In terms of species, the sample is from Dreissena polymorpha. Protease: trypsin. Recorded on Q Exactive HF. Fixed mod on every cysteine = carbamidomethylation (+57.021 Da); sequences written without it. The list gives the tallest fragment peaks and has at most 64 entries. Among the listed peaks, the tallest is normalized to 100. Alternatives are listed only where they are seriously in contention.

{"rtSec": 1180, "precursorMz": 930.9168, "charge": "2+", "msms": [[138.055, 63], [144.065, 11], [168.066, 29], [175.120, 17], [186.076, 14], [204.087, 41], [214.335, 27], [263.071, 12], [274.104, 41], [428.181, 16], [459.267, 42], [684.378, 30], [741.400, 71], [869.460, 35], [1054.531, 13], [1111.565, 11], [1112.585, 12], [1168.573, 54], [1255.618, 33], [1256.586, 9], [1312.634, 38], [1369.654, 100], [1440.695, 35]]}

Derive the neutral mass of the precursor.
Using (m/z − 1.00728) × 2, the mass is 1859.819 Da.

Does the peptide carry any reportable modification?
Yes (oxidation on M4).

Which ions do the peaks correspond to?
y1+ +R 175.12
y4+ +GQV 459.27
y6+ +PQ 684.38
y7+ +G 741.40
y8+ +Q 869.46
y10+ +GQ 1054.53
y11+ +G 1111.57
y12+ +G 1168.57
y13+ +S 1255.62
y14+ +G 1312.63
y15+ +G 1369.65
y16+ +A 1440.70
b3+ +SAD 274.10
internal DM[Oxidation] 263.07

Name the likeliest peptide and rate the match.
1. SADM[Oxidation]AGGSGGGQQGPQGQVR, 99%

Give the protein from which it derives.
Uncharacterized protein (DPMN_108715, A0A9D4K9F4), residues 732 to 751.

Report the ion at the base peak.
m/z 1369.654 corresponds to y15+, i.e. the last 15 residues (GGSGGGQQGPQGQVR), charge 1+.

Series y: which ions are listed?
y1, y4, y6, y7, y8, y10, y11, y12, y13, y14, y15 and y16.